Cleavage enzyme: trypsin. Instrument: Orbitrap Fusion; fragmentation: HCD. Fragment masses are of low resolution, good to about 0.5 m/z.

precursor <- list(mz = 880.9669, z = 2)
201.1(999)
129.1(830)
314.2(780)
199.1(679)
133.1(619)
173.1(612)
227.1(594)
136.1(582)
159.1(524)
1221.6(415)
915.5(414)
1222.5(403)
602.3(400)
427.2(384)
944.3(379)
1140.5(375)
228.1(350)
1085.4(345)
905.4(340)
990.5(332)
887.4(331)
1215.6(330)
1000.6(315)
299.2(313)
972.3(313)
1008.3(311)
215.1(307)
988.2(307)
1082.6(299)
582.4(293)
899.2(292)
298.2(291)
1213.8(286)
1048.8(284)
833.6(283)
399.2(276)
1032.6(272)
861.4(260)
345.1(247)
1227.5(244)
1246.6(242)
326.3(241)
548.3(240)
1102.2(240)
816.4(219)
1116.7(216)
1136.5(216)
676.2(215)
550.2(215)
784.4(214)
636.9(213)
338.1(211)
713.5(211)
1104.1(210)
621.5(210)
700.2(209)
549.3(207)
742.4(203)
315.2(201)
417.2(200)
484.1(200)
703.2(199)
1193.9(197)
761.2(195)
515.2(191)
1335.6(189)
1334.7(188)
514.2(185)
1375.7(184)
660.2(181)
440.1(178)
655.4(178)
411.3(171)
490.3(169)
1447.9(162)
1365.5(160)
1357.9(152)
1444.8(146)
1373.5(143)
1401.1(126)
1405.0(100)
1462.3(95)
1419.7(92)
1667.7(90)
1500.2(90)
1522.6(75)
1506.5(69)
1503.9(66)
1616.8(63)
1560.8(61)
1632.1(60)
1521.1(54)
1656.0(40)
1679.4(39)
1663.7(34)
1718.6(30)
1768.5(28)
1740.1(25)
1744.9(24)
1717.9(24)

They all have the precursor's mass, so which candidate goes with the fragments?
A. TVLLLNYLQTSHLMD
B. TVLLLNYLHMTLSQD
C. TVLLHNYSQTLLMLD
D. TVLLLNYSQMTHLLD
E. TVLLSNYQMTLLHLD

Answer: A
The b and y ions that match come to 12 for A, 9 for B, 7 for C, 9 for D and 7 for E.

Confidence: very high
Ions assigned: 136.1 imm. Y | 173.1 a(2) | 201.1 b(2) | 314.2 b(3) | 427.2 b(4) | 515.2 y(4) | 602.3 y(5) | 703.2 y(6) | 944.3 y(8) | 1221.6 y(10) | 1222.5 y(10) iso1 | 1246.6 b(11) | 1334.7 y(11) | 1335.6 y(11) iso1 | 1560.8 y(13)